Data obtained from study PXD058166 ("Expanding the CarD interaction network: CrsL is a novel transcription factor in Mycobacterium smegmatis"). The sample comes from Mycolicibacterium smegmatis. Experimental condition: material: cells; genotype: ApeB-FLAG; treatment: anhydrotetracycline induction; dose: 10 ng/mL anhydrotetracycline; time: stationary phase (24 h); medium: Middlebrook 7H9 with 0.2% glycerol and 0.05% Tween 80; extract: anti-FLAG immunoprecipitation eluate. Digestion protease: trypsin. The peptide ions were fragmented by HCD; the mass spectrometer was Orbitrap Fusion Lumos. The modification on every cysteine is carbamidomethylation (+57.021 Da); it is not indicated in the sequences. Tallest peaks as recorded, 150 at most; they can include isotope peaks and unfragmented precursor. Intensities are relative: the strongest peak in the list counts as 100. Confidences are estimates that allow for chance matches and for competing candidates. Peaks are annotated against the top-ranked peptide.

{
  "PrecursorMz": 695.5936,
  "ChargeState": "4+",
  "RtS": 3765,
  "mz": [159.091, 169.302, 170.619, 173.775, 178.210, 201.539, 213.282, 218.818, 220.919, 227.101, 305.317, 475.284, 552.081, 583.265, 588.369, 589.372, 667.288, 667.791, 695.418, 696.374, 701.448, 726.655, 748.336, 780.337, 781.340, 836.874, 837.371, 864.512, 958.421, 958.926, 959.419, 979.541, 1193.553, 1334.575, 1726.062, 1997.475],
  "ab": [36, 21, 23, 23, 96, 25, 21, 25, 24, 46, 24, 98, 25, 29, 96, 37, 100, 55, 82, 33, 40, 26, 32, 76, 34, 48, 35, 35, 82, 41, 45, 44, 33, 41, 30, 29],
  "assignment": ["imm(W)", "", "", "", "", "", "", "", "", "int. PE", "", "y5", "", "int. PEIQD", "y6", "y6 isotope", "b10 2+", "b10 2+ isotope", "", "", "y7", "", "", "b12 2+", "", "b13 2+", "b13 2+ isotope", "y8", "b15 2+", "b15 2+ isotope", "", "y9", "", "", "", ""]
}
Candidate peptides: {"ADWKHM[+15.9949]WSFQPEIQDYLLGVTAK": "strong"}
Modified residues: oxidation on M6
Molecular formula: C129H187N31O36S
Bond coverage: 8 of 22
Neutral mass: 2778.345 Da